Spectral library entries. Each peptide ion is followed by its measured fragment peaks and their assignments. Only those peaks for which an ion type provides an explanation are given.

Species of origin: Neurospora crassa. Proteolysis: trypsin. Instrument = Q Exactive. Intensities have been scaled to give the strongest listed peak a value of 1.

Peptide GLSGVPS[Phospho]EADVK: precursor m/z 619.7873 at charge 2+
[129.102,0.386] = y1-H2O
[130.086,0.109] = y1-NH3
[143.118,0.798] = a2
[145.061,0.110] = SG internal
[147.113,0.260] = y1
[171.113,0.433] = b2
[246.181,0.364] = y2
[258.145,0.122] = b3
[297.156,0.290] = b4-H2O
[315.167,0.122] = b4
[361.209,0.080] = y3
[580.166,0.108] = PS[Phospho]EAD internal
[727.363,1.000] = y7-H3PO4
[970.486,0.105] = y10-H3PO4
Est. probability: 0.99

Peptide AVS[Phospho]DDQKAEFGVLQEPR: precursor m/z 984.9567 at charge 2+
[101.072,0.159] = imm Q
[112.087,0.141] = imm R-NH3
[120.081,0.367] = imm F
[143.118,0.158] = a2
[171.113,0.153] = b2
[175.119,0.591] = y1
[240.135,0.374] = b3-H3PO4
[255.146,0.163] = y2-NH3
[272.172,1.000] = y2
[470.186,0.203] = b5-H3PO4
[529.274,0.151] = y4
[598.242,0.142] = b6-H3PO4
[642.361,0.256] = y5
[798.452,0.374] = y7
[935.969,0.285] = precursor-H3PO4^2+
[945.514,0.352] = y8
[1074.562,0.349] = y9
[1145.598,0.542] = y10
Est. probability: 0.99